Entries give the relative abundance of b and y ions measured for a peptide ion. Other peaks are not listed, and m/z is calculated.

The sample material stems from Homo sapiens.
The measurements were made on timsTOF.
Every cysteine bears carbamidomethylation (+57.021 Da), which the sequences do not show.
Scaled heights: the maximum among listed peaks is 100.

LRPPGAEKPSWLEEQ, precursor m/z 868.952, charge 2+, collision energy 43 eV
[
  270.1924   100 b_2
  791.3570   61 y_6
  521.3195   42 b_5
  1033.5789   41 b_10
  721.3992   40 b_7
  849.4941   37 b_8
  1016.5048   34 y_8
  888.4098   29 y_7
  405.1616   27 y_3
  704.3250   22 y_5
  1370.6587   16 y_12
]

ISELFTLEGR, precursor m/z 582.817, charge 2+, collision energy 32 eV
[
  575.3148   100 y_5
  722.3832   100 y_6
  232.1404   57 y_2
  330.1660   53 b_3
  1051.5419   51 y_9
  443.2500   45 b_4
  835.4672   39 y_7
  964.5098   39 y_8
  361.1830   36 y_3
  474.2671   17 y_4
]

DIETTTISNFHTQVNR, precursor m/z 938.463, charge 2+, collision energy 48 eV
[
  358.1609   100 b_3
  289.1619   72 y_2
  661.3039   59 b_6
  229.1183   57 b_2
  1122.5314   49 b_10
  1015.5068   46 y_8
  617.3365   46 y_5
  1215.6229   36 y_10
  1316.6705   34 y_11
  1102.5388   33 y_9
  901.4639   29 y_7
  754.3954   27 y_6
  459.2086   17 b_4
]

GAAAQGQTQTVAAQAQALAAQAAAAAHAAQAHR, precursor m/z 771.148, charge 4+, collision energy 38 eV
[
  708.3661   100 y_15^2
  1035.0410   60 y_22^2
  653.3478   60 y_6
  800.4268   57 y_17^2
  1084.5382   48 b_12
  790.4067   47 y_7
  672.8476   45 y_14^2
  271.1401   44 b_4
  764.9082   43 y_16^2
  932.4809   43 y_9
  502.2627   42 y_10^2
  864.4561   42 y_18^2
  399.1987   41 b_5
  456.2201   39 b_6
  573.2997   36 y_12^2
  1074.5552   34 y_11
  1145.5923   34 y_12
  964.0039   33 y_20^2
  899.9746   32 y_19^2
  637.3290   31 y_13^2
  582.3107   30 y_5
  1354.6710   30 b_15
  685.3264   29 b_8
  861.4438   29 y_8
  1344.6880   25 y_14
  1013.5010   24 b_11
  813.3849   19 b_9
  1003.5181   17 y_10
  1155.5753   6 b_13
  584.2787   6 b_7
  914.4326   5 b_10
]

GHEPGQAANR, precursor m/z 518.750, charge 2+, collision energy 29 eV
[
  713.3689   100 y_7
  606.2631   59 b_6
  431.2361   51 y_4
  748.3373   50 b_8
  842.4115   49 y_8
  616.3162   45 y_6
  324.1302   43 b_3
  478.2045   37 b_5
  559.2947   22 y_5
]